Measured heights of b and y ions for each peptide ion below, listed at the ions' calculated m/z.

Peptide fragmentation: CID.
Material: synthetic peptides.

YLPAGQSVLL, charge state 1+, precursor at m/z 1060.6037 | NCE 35
445.24|50 b4,
616.37|20 y6,
630.32|90 b6,
687.40|20 y7,
717.36|40 b7,
784.46|999 y8,
816.43|400 b8,
929.51|470 b9

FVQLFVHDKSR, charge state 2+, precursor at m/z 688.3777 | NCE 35
247.14|90 b2,
262.15|60 y2,
321.67|30 y5++,
371.20|30 y6++,
375.20|340 b3,
390.25|480 y3,
444.74|50 y7++,
488.29|150 b4,
493.76|10 b8++,
501.28|110 y8++,
505.27|250 y4,
565.31|370 y9++,
601.32|20 b10++,
614.84|200 y10++,
635.36|130 b5,
642.33|799 y5,
734.42|80 b6,
741.40|739 y6,
871.48|140 b7,
888.47|999 y7,
986.51|360 b8,
1001.55|509 y8,
1114.60|60 b9,
1129.61|200 y9,
1201.64|20 b10

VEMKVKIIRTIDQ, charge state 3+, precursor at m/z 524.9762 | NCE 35
229.12|80 b2,
262.10|30 y2,
358.21|10 b6++,
414.75|30 b7++,
429.76|30 y7++,
471.30|20 b8++,
476.24|190 y4,
488.25|20 b4,
493.80|10 y8++,
543.34|20 y9++,
549.35|20 b9++,
587.32|30 b5,
599.87|100 b10++,
607.39|40 y10++,
632.34|40 y5,
656.41|140 b11++,
672.91|709 y11++,
713.93|999 b12++,
715.42|250 b6,
737.43|130 y12++,
745.42|60 y6,
858.50|30 y7

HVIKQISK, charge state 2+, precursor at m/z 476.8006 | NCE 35
147.11|140 y1,
234.14|130 y2,
237.13|519 b2,
238.15|50 y4++,
302.19|20 y5++,
303.69|30 b5++,
347.23|130 y3,
350.22|90 b3,
358.74|20 y6++,
360.23|40 b6++,
403.75|90 b7++,
408.27|120 y7++,
603.38|140 y5,
606.37|60 b5,
716.47|999 y6,
719.46|190 b6,
806.49|280 b7,
815.53|200 y7

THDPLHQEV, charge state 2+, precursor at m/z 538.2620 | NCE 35
239.11|509 b2,
247.13|10 y2,
351.17|40 b6++,
354.14|549 b3,
375.19|70 y3,
415.20|360 b7++,
479.72|999 b8++,
487.74|230 y8++,
512.25|360 y4,
564.28|110 b5,
625.33|10 y5,
701.34|280 b6,
722.38|729 y6,
829.40|110 b7,
837.41|579 y7,
958.44|10 b8

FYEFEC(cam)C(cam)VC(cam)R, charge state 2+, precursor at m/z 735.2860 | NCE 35
311.14|330 b2,
335.15|320 y2,
377.64|20 y5++,
434.22|130 y3,
440.18|360 b3,
442.16|20 y6++,
515.70|20 y7++,
580.22|150 y8++,
587.25|150 b4,
594.25|350 y4,
661.75|140 y9++,
716.29|260 b5,
754.28|899 y5,
876.32|100 b6,
883.32|719 y6,
1030.39|999 y7,
1036.35|50 b7,
1135.42|160 b8,
1159.43|709 y8,
1295.45|110 b9

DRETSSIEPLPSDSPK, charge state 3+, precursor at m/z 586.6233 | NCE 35
315.66|90 y6++,
372.20|20 y7++,
395.19|100 b7++,
401.18|10 b3,
420.73|999 y8++,
446.22|80 y4,
459.71|769 b8++,
485.25|160 y9++,
502.23|20 b4,
508.24|70 b9++,
533.26|20 y5,
541.79|20 y10++,
564.78|320 b10++,
630.31|310 y6,
676.29|70 b6,
743.39|30 y7,
757.85|10 b14++,
789.37|190 b7,
840.45|819 y8,
918.42|460 b8,
969.49|70 y9,
1128.55|30 b10